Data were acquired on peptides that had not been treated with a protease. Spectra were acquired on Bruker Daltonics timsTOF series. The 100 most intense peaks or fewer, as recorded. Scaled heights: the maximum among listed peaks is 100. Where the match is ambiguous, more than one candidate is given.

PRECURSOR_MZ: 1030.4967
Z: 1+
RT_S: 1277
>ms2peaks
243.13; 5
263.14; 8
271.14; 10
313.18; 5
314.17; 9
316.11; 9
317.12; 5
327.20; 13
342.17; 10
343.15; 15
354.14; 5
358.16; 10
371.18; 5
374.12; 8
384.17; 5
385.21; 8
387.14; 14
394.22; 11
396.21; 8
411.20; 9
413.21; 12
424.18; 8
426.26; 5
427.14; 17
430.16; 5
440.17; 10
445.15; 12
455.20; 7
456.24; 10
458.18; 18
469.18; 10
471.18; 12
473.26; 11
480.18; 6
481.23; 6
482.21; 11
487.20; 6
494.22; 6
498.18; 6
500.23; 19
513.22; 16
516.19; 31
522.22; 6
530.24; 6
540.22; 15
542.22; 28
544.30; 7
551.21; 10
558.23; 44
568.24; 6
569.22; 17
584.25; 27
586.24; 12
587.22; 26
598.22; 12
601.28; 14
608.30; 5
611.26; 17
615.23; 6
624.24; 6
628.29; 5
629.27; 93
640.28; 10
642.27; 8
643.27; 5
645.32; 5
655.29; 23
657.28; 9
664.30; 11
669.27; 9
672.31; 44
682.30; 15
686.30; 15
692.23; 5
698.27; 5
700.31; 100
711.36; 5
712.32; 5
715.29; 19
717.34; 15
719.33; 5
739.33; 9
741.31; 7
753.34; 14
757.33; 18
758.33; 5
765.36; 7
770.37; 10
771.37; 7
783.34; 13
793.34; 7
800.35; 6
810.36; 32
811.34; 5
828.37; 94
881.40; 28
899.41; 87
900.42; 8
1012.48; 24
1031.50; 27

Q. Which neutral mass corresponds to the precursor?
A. 1029.489 Da; that is (m/z − 1.00728) times 1.

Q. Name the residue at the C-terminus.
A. Leucine or isoleucine (L/I)

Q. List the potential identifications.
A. LEDEAAAQAL [0.99]

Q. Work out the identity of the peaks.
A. 544.30 is y6, 243.13 is b2, 358.16 is b3, 487.20 is b4, 558.23 is b5, 629.27 is b6, 700.31 is b7, 828.37 is b8, 899.41 is b9, 313.18 is y3-H2O, 456.24 is y5-NH3, 770.37 is y8-H2O, 540.22 is b5-H2O, 611.26 is b6-H2O, 682.30 is b7-H2O, 810.36 is b8-H2O, 811.34 is b8-NH3, 881.40 is b9-H2O, 530.24 is a5, 601.28 is a6, 672.31 is a7, 1012.48 is p-H2O, 271.14 is internal-AAQ, 316.11 is internal-DEA, 342.17 is internal-AAAQ, 343.15 is internal-EAAA, 374.12 is internal-EDE, 387.14 is internal-DEAA, 445.15 is internal-EDEA, 771.37 is y8-H2O iso1, 900.42 is b9 iso1

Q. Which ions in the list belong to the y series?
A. y6.